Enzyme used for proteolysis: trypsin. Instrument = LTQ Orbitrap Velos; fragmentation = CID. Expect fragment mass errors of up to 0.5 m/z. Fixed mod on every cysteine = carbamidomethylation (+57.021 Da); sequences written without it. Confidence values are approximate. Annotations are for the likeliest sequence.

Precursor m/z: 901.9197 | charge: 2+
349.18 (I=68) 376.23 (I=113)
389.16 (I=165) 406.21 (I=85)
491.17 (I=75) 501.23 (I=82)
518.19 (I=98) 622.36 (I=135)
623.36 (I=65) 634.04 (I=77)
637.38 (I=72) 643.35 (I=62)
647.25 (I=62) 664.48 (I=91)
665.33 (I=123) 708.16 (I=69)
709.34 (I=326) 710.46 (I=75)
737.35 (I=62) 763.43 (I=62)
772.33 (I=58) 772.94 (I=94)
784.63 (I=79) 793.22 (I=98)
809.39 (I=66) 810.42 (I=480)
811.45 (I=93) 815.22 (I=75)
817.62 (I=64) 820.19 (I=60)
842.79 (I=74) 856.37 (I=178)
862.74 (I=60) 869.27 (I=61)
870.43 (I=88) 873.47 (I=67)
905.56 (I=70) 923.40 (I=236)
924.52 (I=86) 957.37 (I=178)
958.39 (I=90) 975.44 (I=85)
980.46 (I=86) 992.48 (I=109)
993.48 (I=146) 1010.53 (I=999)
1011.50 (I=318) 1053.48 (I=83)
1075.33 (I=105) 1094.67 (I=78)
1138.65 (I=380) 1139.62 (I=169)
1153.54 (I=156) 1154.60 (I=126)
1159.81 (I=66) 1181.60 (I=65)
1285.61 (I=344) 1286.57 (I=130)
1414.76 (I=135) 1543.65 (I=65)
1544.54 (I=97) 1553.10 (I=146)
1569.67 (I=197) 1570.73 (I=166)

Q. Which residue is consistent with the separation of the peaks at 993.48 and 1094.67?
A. Gap: 101.19 | Match: threonine (T) | Residue mass: 101.05

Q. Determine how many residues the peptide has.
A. 15 residues long.

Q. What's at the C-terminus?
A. It is lysine (K).

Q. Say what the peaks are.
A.
349.18,y3
622.36,y5
709.34,y6
810.42,y7
923.40,y8
1010.53,y9
1138.65,y10
1285.61,y11
643.35,y11^2
1414.76,y12
708.16,y12^2
1543.65,y13
772.33,y13^2
389.16,b3
518.19,b4
665.33,b5
993.48,b8
1094.67,b9
1181.60,b10
1569.67,b13
905.56,y8-H2O
992.48,y9-H2O
763.43,y13-H2O^2
501.23,b4-NH3
647.25,b5-H2O
975.44,b8-H2O
637.38,a5
1153.54,a10
623.36,y5+i
710.46,y6+i
811.45,y7+i
924.52,y8+i
1011.50,y9+i
1139.62,y10+i
1286.57,y11+i
1570.73,b13+i

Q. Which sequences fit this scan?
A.
1) CVEEFKSLTSCLDSK | 0.99

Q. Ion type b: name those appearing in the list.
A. b3, b4, b5, b8, b9, b10 and b13.

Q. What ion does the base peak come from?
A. m/z 1010.53 is assigned as y9, that is, the last 9 residues (SLTSCLDSK), charge 1+.

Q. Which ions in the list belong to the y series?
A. y3, y5, y6, y7, y8, y9, y10, y11, y12 and y13.